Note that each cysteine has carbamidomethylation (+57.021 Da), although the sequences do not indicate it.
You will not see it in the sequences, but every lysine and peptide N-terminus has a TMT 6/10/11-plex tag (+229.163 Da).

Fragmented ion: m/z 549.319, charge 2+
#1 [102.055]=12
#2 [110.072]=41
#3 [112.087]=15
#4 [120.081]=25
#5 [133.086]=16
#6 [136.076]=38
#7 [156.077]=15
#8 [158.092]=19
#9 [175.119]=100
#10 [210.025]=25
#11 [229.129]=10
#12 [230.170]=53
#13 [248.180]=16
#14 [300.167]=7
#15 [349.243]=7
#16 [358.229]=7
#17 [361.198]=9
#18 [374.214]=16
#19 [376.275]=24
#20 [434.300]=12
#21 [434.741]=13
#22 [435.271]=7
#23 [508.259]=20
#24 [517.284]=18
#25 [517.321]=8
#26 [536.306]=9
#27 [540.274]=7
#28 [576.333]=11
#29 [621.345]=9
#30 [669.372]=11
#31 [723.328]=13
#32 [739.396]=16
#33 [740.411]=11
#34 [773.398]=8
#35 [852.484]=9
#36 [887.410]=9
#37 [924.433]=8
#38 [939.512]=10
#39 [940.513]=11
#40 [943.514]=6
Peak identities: 175.119 y1; 230.170 intact tag; 136.076 immonium Y; 120.081 immonium F; 158.092 y1-17; 739.396 b4; 112.087 immonium R-17; 669.372 y5; 740.411 y6; 576.333 b3; 229.129 y2-17; 852.484 b5; 358.229 b1
Top hit: QAFYLAR (confidence 99%)
PTMs: only the fixed ones; Elemental formula: C49[13C]4H81N12[15N]O12; Calculated monoisotopic mass: 1096.6232 Da; Share of listed intensity explained: 48%; Protein match: Acetolactate synthase (ilvB, A0A6P1ZJL3); Measured neutral mass: 1096.623 Da

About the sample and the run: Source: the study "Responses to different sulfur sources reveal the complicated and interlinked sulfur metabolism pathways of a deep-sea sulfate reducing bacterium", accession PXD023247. Species sampled: Oceanidesulfovibrio marinus. The sample: run type: fraction series; strain: CS1; material: cells. Enzyme: trypsin. Fragmentation by HCD; spectra measured on Q Exactive Plus.